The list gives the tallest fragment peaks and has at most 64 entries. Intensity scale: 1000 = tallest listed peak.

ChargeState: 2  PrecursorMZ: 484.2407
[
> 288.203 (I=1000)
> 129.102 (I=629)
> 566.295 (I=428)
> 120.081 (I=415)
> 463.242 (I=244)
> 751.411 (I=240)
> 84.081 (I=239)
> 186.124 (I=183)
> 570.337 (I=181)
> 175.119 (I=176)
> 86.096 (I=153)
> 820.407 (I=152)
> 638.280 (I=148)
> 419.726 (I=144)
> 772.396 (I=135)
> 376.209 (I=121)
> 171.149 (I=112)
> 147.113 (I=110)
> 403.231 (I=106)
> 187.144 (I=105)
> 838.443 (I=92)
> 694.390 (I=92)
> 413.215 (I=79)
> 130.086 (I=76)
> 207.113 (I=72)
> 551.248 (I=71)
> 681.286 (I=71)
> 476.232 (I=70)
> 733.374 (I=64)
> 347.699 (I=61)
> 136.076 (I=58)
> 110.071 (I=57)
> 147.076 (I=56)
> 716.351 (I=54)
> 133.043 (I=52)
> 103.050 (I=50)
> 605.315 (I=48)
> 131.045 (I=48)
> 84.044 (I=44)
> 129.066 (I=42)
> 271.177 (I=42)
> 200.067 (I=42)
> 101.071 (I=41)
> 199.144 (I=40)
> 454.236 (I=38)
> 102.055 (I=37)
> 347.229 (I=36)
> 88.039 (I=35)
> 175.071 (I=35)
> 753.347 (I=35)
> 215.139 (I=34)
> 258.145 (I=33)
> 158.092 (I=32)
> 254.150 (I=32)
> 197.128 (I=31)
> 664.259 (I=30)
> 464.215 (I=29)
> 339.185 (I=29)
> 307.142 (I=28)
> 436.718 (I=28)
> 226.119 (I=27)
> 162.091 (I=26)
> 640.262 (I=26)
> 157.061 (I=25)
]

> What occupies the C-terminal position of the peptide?
Arginine, i.e. R.

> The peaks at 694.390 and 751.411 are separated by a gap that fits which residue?
The step is 57.021; glycine (G) has residue mass 57.021 and matches it.

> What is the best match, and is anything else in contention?
[Acetyl]-SSGKYDLR
Est. probability: 90%

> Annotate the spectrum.
y1	175.119
y2	288.203
y3	403.231
y4	566.295
y5	694.390
y5 2+	347.699
y6	751.411
y6 2+	376.209
y7	838.443
y7 2+	419.726
y1-NH3	158.092
y2-NH3	271.177
y5-NH3 2+	339.185
a1	102.055
internal-GK	186.124
internal-GKYD	464.215
imm. K-NH3	84.081
imm. L/I	86.096
imm. D	88.039
imm. Y	136.076